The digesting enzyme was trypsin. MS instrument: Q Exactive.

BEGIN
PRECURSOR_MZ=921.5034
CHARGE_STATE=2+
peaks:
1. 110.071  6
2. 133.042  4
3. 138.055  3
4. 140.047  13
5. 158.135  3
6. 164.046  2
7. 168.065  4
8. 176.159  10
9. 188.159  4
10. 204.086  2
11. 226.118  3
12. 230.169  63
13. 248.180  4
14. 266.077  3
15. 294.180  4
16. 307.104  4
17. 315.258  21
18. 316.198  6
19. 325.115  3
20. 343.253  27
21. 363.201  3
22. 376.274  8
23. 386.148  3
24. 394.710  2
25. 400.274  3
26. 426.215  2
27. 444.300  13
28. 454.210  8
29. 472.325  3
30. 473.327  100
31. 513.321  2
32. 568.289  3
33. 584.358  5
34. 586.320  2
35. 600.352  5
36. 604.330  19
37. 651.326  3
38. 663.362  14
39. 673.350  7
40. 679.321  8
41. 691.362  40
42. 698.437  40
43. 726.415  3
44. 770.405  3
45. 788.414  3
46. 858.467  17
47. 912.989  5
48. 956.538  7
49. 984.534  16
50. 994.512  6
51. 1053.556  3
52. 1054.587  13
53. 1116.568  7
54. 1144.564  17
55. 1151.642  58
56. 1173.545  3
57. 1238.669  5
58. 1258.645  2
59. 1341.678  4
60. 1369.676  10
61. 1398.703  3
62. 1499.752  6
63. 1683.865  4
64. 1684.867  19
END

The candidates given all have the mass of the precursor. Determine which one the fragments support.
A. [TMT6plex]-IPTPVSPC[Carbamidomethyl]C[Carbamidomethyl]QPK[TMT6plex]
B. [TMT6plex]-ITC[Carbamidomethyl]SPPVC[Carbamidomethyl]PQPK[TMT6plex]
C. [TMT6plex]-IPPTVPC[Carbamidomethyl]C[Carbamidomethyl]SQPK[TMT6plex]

Result: B, [TMT6plex]-ITC[Carbamidomethyl]SPPVC[Carbamidomethyl]PQPK[TMT6plex].

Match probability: 99%
Fragment ions: 133.042 C(cam) immonium | 226.118 internal PQ | 230.169 tag ion | 294.180 internal PPV | 315.258 a1 | 343.253 b1 | 376.274 y1 | 386.148 internal C[Carbamidomethyl]PQ | 444.300 b2 | 454.210 internal PPVC[Carbamidomethyl] | 473.327 y2 | 584.358 y3-NH3 | 586.320 b3-H2O | 604.330 b3 | 663.362 a4 | 673.350 b4-H2O | 679.321 internal PPVC[Carbamidomethyl]PQ | 691.362 b4 | 698.437 y4 | 770.405 b5-H2O | 788.414 b5 | 858.467 y5 | 912.989 precursor-NH3++ | 956.538 a7 | 984.534 b7 | 1054.587 y7 | 1116.568 a8 | 1144.564 b8 | 1151.642 y8 | 1238.669 y9 | 1341.678 a10 | 1369.676 b10 | 1398.703 y10 | 1499.752 y11